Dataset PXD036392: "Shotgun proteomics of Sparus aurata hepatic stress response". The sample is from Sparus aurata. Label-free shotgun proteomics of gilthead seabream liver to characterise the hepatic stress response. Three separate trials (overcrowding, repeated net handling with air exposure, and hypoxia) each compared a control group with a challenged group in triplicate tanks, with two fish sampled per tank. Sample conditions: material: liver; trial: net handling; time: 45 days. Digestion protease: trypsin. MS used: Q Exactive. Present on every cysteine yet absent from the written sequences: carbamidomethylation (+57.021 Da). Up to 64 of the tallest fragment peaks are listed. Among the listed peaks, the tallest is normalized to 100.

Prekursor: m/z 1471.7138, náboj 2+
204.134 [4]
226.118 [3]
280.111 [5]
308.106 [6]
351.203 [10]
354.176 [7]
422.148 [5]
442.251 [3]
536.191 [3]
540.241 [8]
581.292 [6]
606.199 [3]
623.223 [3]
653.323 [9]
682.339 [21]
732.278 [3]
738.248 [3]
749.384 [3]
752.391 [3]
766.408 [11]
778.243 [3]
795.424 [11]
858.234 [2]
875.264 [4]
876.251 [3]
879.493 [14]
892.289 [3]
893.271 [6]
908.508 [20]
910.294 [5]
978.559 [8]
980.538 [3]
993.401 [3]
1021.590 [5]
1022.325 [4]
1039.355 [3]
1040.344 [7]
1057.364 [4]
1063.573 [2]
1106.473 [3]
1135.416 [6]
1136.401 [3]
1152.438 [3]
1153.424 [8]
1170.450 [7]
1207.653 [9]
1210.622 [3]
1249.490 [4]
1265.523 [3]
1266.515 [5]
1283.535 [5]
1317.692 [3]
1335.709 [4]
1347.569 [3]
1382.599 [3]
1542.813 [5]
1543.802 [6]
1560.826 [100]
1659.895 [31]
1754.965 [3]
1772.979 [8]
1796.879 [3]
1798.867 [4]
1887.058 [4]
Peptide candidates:
- CFNNSDGDFLIVPQQGEILITTEFGK - 99%
Elemental formula: C131H200N32O43S
Calculated monoisotopic mass: 2941.4168 Da
Error: -1.3 ppm
Explained intensity: 79%
Backbone bonds with an ion: 19 of 25
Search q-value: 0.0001
From protein: Homogentisate 1,2-dioxygenase (HGD, A0A671WHY1)
Protein positions: 141-166
Organism: Sparus aurata
Precursor neutral mass: 2941.413 Da
Order taken from the database: C1-F2, G7-D8, P13-Q14, G16-E17, T22-E23, G25-K26
Identified fragments:
1560.826,y14
1659.895,y15
682.339,y6
908.508,y8
795.424,y7
351.203,y3
653.323,int(PQQGEI)
1207.653,y11
1153.424,b10-NH3
540.241,int(PQQGE)
1772.979,y16
1040.344,b9-NH3
354.176,int(PQQ)
1170.450,b10
308.106,b2
1543.802,y14-NH3
893.271,b8-NH3
581.292,y5
1542.813,y14-H2O
1283.535,b11
422.148,b3
1021.590,y9
1266.515,b11-NH3
280.111,a2
910.294,b8
1057.364,b9
1335.709,y12
204.134,y2
226.118,int(PQ)
536.191,b4
1039.355,b9-H2O
1382.599,b12
606.199,b5-NH3
738.248,b6
623.223,b5
1152.438,b10-H2O
778.243,b7-NH3
1265.523,b11-H2O
1317.692,y12-H2O
1754.965,y16-H2O
892.289,b8-H2O